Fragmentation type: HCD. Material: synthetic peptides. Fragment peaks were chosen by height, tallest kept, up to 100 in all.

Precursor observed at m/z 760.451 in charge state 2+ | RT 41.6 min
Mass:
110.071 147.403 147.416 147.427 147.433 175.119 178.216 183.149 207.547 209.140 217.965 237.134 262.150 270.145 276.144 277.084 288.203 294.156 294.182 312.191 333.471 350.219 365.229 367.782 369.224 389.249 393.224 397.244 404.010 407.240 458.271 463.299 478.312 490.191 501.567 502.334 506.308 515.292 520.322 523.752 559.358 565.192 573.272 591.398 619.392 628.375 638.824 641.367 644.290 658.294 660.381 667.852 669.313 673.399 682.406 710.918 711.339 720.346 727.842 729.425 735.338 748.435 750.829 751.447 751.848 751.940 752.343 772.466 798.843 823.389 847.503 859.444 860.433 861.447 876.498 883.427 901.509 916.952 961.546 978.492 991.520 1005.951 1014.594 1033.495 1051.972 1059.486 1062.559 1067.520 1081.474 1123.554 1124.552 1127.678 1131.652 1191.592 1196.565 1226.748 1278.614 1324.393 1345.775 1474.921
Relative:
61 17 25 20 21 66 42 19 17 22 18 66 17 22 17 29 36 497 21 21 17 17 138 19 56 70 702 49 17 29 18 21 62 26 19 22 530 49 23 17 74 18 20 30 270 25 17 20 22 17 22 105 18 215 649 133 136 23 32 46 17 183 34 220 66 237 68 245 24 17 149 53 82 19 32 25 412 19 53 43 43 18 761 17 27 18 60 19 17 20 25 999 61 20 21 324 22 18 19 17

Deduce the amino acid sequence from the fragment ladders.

For precursor m/z 760.451 and charge 2+: neutral mass 1518.887 Da.

y-ion ladder, read starting at the C-terminus, from H2O plus a proton (19.018):
y1 175.119: +156.101 = R
y2 288.203: +113.084 = L/I
y3 389.249: +101.046 = T
y4 502.334: +113.085 = L/I
y5 559.358: +57.024 = G
y6 673.399: +114.041 = N
y7 772.466: +99.067 = V
y8 901.509: +129.043 = E
y9 1014.594: +113.085 = L/I
y10 1127.678: +113.084 = L/I
y11 1226.748: +99.070 = V
What is left from the last y ion to MH+: 293.15 = a gap that may be H + R (this step gives no order)

b series read N-terminus first; origin at a proton (1.007):
b? 294.156: +293.149 = a gap that may be H + R (this step gives no order)
b? 393.224: +99.068 = V
b? 506.308: +113.084 = L/I
b? 619.392: +113.084 = L/I
b? 748.435: +129.043 = E
b? 847.503: +99.068 = V
b? 961.546: +114.043 = N
b? 1131.652: +170.106 = a gap that may be A + V, or G + L/I (this step gives no order)
b? 1345.775: +214.123 = a gap that may be L/I + T (this step gives no order)
Mass difference, last b ion to MH+ minus H2O: 156.11 = R

These singly charged ions give only part of the sequence: <gap 293.149>VLLEVNGLTLR. Mass does not tell L from I, so L stands for either.

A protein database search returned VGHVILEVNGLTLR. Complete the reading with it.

293.149 = VGH (calculated 293.149)
Total: 1518.888 Da calculated, 1518.887 Da from the precursor.

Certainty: almost certain
Ion assignments: y1 at 175.12, y2 at 288.20, y3 at 389.25, y4 at 502.33, y5 at 559.36, y6 at 673.40, y7 at 772.47, y8 at 901.51, y9 at 1014.59, y10 at 1127.68, y11 at 1226.75, y12++ at 682.41, y13++ at 710.92, b3 at 294.16, b4 at 393.22, b5 at 506.31, b6 at 619.39, b7 at 748.44, b8 at 847.50, b9 at 961.55, b11 at 1131.65, b13 at 1345.78, b3-H2O at 276.14, a4 at 365.23, a5 at 478.31, a6 at 591.40, prec-H2O++ at 751.45, prec-NH3++ at 751.94, int. HV-CO at 209.14, int. HV at 237.13, int. HVI at 350.22, int. GHVI at 407.24, int. HVIL at 463.30, immonium H at 110.07